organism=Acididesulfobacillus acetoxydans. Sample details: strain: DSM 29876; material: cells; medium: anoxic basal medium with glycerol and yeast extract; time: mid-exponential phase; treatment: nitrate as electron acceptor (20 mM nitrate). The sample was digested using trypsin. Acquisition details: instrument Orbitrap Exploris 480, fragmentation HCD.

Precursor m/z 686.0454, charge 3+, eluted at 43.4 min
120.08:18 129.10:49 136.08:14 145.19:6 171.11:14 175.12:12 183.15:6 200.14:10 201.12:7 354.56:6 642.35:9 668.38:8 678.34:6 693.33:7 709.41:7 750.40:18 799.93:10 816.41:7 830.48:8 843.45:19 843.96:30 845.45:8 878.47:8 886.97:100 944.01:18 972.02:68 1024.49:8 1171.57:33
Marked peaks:
y1 +R 175.12
y12^2+ 750.40
y13^2+ +V 799.93
y15^2+ +SS 886.97
y17^2+ +GI 972.02
b2 +IG 171.11
b15^2+ 843.45
b7-H2O 668.38
int IS 201.12
F immonium 120.08
b15^2+ iso1 843.96
Likeliest peptide: IGISSVEELFRDIPEPVR
Confidence in the match: 90%
Modifications: none | Molecular formula: C92H150N24O29 | Theoretical neutral mass: 2055.1001 Da | Intensity explained: 59% | Backbone bonds with an ion: 7 of 17 | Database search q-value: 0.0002 | Source protein: Probable glycine dehydrogenase (decarboxylating) subunit 1 (gcvPA, A0A8S0WHQ8) | Protein positions: 15-32 | Stretches of unproven order: E7-E15, P16-V17